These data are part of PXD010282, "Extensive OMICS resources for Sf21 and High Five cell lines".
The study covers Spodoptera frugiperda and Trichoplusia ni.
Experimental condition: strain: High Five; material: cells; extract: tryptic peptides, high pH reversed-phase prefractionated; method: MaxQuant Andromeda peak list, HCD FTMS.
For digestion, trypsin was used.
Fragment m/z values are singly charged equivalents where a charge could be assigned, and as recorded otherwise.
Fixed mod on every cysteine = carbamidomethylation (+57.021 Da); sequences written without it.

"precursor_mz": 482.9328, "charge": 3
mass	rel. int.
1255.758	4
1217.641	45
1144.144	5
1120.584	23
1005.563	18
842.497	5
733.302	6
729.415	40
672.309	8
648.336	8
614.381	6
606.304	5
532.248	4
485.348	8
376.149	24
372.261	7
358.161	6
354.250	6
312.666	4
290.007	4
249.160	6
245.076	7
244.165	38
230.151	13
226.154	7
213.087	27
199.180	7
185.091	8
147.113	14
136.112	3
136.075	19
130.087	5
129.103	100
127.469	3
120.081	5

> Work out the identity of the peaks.
147.113 y1, 244.165 y2, 372.261 y3, 485.348 y4, 614.381 y5, 729.415 y6, 842.497 y7, 1005.563 y8, 1120.584 y9, 1217.641 y10, 230.151 b2, 129.103 y1-H2O, 130.087 y1-NH3, 226.154 y2-H2O, 354.250 y3-H2O, 185.091 int(PD-CO), 213.087 int(PD), 245.076 int(DE), 358.161 int(LDE), 376.149 int(PDY), 733.302 int(PDYLDE), 136.075 Y immonium

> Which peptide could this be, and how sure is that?
TKPDYLDEIKPK (99%)

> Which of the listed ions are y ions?
y1, y2, y3, y4, y5, y6, y7, y8, y9 and y10.

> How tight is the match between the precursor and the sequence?
The deviation from the calculated m/z of 482.9328 is 0.0 ppm.

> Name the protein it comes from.
BRCA2-interacting transcriptional repressor EMSY (LOC113493186, A0A7E5VEX5, Trichoplusia ni), residues 329 to 340.